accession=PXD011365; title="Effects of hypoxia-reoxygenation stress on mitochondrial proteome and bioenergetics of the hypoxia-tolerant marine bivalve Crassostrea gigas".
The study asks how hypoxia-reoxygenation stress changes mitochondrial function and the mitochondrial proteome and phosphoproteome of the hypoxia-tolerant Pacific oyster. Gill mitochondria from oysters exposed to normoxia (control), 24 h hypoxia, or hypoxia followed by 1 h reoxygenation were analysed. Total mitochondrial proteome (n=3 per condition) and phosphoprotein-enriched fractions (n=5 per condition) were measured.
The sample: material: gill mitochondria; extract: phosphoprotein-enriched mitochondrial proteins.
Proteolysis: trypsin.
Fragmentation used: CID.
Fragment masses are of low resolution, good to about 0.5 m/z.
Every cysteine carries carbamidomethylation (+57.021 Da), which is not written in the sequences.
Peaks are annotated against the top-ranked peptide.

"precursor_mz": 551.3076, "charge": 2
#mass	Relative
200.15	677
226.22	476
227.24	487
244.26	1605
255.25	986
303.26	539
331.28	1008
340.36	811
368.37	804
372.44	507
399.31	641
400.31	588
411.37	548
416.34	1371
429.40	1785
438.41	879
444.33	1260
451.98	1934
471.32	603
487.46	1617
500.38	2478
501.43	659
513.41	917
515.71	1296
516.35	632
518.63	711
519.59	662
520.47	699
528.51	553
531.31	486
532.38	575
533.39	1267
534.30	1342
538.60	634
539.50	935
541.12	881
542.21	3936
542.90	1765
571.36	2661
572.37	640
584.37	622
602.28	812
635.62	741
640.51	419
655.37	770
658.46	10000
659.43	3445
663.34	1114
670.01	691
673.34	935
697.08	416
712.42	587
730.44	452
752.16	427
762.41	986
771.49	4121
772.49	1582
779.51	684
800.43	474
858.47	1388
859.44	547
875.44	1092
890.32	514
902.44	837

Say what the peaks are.
244.26 is y2 +PK; 372.44 is y3 +K; 429.40 is y4 +G; 500.38 is y5 +A; 571.36 is y6 +A; 658.46 is y7 +S; 771.49 is y8 +L; 902.44 is y9 +M; 451.98 is y9(2+); 487.46 is y10(2+) +A; 200.15 is b3 +AGA; 331.28 is b4 +M; 444.33 is b5 +L; 531.31 is b6 +S; 602.28 is b7 +A; 673.34 is b8 +A; 730.44 is b9 +G; 858.47 is b10 +K; 226.22 is y2-H2O; 227.24 is y2-NH3; 411.37 is y4-H2O; 640.51 is y7-H2O; 513.41 is b6-H2O; 584.37 is b7-H2O; 655.37 is b8-H2O; 712.42 is b9-H2O; 303.26 is a4; 416.34 is a5; 542.21 is precursor-H2O(2+); 501.43 is y5 13C; 572.37 is y6 13C; 659.43 is y7 13C; 772.49 is y8 13C; 859.44 is b10 13C

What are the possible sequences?
AGAMLSAAGKPK
Match probability: 99%

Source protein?
Uncharacterized protein (A0A8W8HW99), residues 10 to 21 (not unique: other genes encoding it, 1).

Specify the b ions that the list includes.
b3, b4, b5, b6, b7, b8, b9 and b10.

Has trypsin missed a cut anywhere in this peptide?
The peptide contains none.